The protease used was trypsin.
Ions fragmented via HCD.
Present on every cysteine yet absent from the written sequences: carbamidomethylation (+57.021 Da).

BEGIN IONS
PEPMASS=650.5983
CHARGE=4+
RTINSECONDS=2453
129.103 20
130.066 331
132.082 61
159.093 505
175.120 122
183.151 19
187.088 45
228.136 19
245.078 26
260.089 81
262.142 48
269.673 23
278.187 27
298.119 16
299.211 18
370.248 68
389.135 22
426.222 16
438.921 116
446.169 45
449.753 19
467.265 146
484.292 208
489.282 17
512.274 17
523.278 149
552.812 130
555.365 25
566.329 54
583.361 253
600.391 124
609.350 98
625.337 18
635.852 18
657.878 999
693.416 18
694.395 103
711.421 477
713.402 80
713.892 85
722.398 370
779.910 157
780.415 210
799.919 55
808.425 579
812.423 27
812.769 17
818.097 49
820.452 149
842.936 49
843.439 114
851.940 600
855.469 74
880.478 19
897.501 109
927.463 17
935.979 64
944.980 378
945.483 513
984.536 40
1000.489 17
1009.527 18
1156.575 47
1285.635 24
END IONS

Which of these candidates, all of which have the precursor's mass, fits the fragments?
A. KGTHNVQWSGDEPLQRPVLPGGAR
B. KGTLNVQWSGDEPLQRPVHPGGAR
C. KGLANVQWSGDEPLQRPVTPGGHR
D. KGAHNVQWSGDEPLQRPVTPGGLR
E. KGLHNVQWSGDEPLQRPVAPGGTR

Candidate C. Matched ions (b and y): 1 for A, 1 for B, 24 for C, 4 for D and 2 for E.

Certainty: 0.99
Fragment annotation: [(159.09, "imm(W)"), (175.12, "y1"), (228.14, "int(VQ)"), (245.08, "int(DE)"), (260.09, "int(SGD)"), (262.14, "y5++"), (299.21, "b3"), (370.25, "b4"), (389.14, "int(SGDE)"), (426.22, "y4"), (438.92, "y12+++"), (446.17, "int(WSGD)"), (467.27, "b5-NH3"), (484.29, "b5"), (512.27, "b10-H2O++"), (523.28, "y5"), (552.81, "y10++"), (555.37, "a6"), (566.33, "b6-NH3"), (583.36, "b6"), (609.35, "y11++"), (657.88, "y12++"), (693.42, "b7-H2O"), (694.40, "b7-NH3"), (711.42, "b7"), (713.40, "y13-H2O++"), (713.89, "y13-NH3++"), (722.40, "y13++"), (779.91, "y14++"), (780.42, "y14++ isotope"), (799.92, "y15-NH3++"), (808.43, "y15++"), (812.42, "b15++"), (820.45, "y8"), (842.94, "y16-H2O++"), (851.94, "y16++"), (880.48, "b8-NH3"), (897.50, "b8"), (935.98, "y17-H2O++"), (944.98, "y17++"), (945.48, "y17++ isotope"), (984.54, "b9"), (1000.49, "y18-NH3++"), (1156.58, "b11"), (1285.64, "b12")]